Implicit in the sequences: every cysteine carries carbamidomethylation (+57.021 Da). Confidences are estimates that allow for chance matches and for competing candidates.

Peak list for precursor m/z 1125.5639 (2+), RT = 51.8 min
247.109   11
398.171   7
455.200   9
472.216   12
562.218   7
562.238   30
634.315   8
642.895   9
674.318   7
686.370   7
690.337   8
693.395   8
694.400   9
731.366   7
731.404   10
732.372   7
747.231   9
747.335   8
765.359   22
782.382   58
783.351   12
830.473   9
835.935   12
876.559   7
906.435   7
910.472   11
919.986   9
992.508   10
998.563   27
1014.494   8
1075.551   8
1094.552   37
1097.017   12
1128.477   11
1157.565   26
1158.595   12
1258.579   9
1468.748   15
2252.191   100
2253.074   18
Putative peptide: AQSNAPNVPLTPGVQTISPMPM (confidence 0.90)
Mods: none
Monoisotopic mass: 2249.1184 Da
Error: -2.3 ppm
Share of listed intensity explained: 31%
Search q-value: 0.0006
Protein match: Multicopper oxidase PcoA (CCNA_01015, A0A0H3C598)
Protein positions: 382-403
Protein's organism: Caulobacter vibrioides
Peptide ends: one end was not made by the enzyme
Ion assignments: 782.382 b8+, 562.238 y5+, 1157.565 y11+, 765.359 b8-NH3+, 1468.748 y14+, 472.216 b5+, 247.109 y2+, 992.508 b10+, 1075.551 b11-H2O+

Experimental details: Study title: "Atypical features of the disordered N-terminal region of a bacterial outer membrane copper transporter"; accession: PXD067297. The biological source of the sample is Caulobacter vibrioides NA1000. The sample: strain: NA1000; medium: PYE. The enzyme used for digestion was trypsin. Mass spectrometer: timsTOF Pro.